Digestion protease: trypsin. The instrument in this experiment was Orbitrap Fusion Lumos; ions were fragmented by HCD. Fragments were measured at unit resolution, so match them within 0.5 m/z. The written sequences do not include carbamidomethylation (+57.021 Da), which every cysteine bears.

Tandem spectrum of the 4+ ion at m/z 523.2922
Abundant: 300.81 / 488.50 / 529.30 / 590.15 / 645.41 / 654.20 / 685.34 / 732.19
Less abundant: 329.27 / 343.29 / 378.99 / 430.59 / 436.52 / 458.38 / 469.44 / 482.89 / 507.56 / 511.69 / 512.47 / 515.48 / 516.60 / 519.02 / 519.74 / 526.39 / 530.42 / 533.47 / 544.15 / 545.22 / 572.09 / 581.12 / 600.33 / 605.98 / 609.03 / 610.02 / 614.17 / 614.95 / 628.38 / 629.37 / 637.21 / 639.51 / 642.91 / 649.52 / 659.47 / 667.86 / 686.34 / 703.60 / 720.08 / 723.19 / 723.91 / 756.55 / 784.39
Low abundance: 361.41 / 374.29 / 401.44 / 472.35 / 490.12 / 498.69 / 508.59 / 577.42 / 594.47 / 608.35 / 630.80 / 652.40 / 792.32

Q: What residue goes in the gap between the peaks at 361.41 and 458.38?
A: The gap is 96.97, which matches proline (P), residue mass 97.05.

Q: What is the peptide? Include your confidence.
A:
#1 LRSDGVGVQLQREHGPLTK: 0.99

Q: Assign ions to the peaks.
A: {"y3": 361.41, "y4": 458.38, "y6": 652.40, "y9 2+": 533.47, "y10 2+": 590.15, "y11 2+": 654.20, "y12 2+": 703.60, "y13 2+": 732.19, "b4": 472.35, "b5": 529.30, "b6": 628.38, "b7": 685.34, "b8": 784.39, "a3": 329.27, "a6": 600.33, "y8 2+ or y12 3+": 469.44, "precursor-H2O 4+": 519.02, "b5 isotope": 530.42, "b6 isotope": 629.37, "b7 isotope": 686.34}

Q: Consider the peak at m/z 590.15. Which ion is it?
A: m/z 590.15 is labelled y10 2+, which refers to the last 10 residues (LQREHGPLTK), charge 2+.

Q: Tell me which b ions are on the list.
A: b4, b5, b6, b7 and b8.

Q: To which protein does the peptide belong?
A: Large ribosomal subunit protein uL16 (rpl-10L, Q09533), residues 190 to 208.

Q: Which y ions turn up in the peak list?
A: y3, y4, y6, y9, y10, y11, y12 and y13.